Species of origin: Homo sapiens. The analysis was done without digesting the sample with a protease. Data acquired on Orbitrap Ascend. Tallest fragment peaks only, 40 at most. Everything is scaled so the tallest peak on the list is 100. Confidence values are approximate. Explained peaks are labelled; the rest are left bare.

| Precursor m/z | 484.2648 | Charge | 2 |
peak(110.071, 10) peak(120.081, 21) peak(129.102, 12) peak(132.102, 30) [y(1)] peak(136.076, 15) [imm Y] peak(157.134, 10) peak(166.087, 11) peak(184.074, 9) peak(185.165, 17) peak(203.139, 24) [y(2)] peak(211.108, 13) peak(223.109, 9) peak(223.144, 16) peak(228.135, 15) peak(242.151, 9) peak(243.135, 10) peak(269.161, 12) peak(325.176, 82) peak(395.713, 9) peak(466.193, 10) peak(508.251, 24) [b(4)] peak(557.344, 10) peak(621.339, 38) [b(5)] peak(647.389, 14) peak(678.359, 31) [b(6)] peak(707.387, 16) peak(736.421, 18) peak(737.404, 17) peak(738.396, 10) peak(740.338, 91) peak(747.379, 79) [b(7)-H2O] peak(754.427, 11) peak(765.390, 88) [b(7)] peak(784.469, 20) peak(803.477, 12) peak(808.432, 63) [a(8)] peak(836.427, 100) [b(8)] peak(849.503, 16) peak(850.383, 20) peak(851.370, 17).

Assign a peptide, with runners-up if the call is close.
RTYSLGSAL 99%

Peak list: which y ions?
y1 and y2.

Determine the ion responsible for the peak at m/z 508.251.
m/z 508.251 represents b(4), namely the first 4 residues (RTYS), charge 1+.